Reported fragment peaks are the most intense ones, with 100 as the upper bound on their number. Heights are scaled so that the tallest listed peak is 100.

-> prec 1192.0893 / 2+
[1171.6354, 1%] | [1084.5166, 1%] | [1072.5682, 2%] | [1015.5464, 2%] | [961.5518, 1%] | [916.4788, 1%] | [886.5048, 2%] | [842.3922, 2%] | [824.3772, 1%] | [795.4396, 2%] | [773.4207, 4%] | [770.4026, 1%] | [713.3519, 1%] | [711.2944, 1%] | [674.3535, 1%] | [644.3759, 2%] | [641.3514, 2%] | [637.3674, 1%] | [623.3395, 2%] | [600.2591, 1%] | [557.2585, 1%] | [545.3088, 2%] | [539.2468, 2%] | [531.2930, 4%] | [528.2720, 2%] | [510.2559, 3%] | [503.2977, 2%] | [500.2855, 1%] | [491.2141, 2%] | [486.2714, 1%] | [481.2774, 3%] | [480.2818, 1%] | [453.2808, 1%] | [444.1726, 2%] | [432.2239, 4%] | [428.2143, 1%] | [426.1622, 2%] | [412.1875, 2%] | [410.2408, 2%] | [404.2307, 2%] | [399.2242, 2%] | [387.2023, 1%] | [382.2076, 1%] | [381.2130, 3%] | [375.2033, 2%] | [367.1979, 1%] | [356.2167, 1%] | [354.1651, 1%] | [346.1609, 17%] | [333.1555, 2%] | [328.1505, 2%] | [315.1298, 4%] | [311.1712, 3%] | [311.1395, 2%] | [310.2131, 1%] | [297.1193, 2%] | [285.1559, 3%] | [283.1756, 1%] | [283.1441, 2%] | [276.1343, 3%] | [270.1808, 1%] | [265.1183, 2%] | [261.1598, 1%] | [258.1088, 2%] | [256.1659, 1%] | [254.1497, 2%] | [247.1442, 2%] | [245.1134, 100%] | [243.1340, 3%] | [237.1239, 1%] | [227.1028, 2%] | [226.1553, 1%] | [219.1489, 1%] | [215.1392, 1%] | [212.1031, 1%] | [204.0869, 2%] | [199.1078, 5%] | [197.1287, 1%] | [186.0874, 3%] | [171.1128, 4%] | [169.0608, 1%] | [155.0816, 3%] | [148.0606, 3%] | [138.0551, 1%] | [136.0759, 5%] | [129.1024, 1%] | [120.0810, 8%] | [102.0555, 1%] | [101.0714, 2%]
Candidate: VFQGVLELEGVEGQELFYTPE (secure)
Chemical formula: C110H163N23O36
Calculated monoisotopic mass: 2382.1631 Da
Matched intensity: 77%
Backbone bonds with an ion: 13 of 20
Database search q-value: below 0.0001
From protein: Agrin (AGRN, O00468)
Species: Homo sapiens
Observed mass: 2382.164 Da
Peptide ends: one end was not made by the enzyme
Stretches of unproven order: V1-F2, E12-Y18
What each peak is: 101.0714 = imm(Q), 102.0555 = imm(E), 120.0810 = imm(F), 136.0759 = imm(Y), 148.0606 = y1, 171.1128 = TP-CO internal, 186.0874 = QG internal, 199.1078 = TP internal, 215.1392 = LE-CO internal, 219.1489 = a2, 227.1028 = y2-H2O, 237.1239 = YT-CO internal, 243.1340 = LE internal, 245.1134 = y2, 247.1442 = b2, 258.1088 = QE internal, 261.1598 = LF internal, 265.1183 = YT internal, 270.1808 = GVL internal, 276.1343 = FQ internal, 283.1441 = FY-CO internal, 285.1559 = QGV internal, 297.1193 = EGQ-H2O internal, 311.1395 = FY internal, 315.1298 = EGQ internal, 328.1505 = y3-H2O, 333.1555 = FQG internal, 346.1609 = y3, 356.2167 = LEL internal, 375.2033 = b3, 399.2242 = GVLE internal, 404.2307 = a4, 412.1875 = FYT internal, 428.2143 = GQEL internal, 432.2239 = b4, 444.1726 = EGQE internal, 491.2141 = y4-H2O, 503.2977 = a5, 531.2930 = b5, 644.3759 = b6, 773.4207 = b7, 886.5048 = b8, 1015.5464 = b9, 1072.5682 = b10, 1171.6354 = b11

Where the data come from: The sample originates from Homo sapiens. Sample details: material: brain microvessels; extract: tryptic peptides (FASP). Digestion: trypsin. MS instrument: Q Exactive HF | fragmentation: HCD.